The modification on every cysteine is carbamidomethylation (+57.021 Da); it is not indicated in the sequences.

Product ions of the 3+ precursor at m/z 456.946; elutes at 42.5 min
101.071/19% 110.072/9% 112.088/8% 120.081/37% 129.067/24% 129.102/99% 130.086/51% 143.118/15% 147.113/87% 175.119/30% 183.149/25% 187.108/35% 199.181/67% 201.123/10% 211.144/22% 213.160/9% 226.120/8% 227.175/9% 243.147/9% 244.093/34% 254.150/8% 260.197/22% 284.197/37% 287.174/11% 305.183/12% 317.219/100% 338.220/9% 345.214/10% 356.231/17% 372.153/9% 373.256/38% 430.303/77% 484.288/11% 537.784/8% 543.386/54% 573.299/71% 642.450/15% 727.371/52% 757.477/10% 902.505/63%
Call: KNIQAGDVLIGLK
Estimated confidence: almost certain
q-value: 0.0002
Measured neutral mass: 1367.816 Da
Matched peaks:
101.071/19%(imm Q) 110.072/9%(n/a) 112.088/8%(n/a) 120.081/37%(n/a) 129.067/24%(int(AG)) 129.102/99%(y1-H2O) 130.086/51%(y1-NH3) 143.118/15%(n/a) 147.113/87%(y1) 175.119/30%(n/a) 183.149/25%(n/a) 187.108/35%(n/a) 199.181/67%(int(LI-CO)) 201.123/10%(n/a) 211.144/22%(n/a) 213.160/9%(int(VL)) 226.120/8%(b2-NH3) 227.175/9%(int(LI)) 243.147/9%(b2) 244.093/34%(int(AGD)) 254.150/8%(n/a) 260.197/22%(y2) 284.197/37%(int(LIG)) 287.174/11%(n/a) 305.183/12%(n/a) 317.219/100%(y3) 338.220/9%(b3-H2O) 345.214/10%(n/a) 356.231/17%(b3) 372.153/9%(int(QAGD)) 373.256/38%(n/a) 430.303/77%(y4) 484.288/11%(b4) 537.784/8%(n/a) 543.386/54%(y5) 573.299/71%(n/a) 642.450/15%(y6) 727.371/52%(b7) 757.477/10%(y7) 902.505/63%(n/a)

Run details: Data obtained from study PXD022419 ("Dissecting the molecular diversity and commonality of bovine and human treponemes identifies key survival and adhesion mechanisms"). Sample details: organism: Treponema pedis; material: cell pellet. Enzymatic digestion was performed using trypsin. For these measurements the instrument was Q Exactive.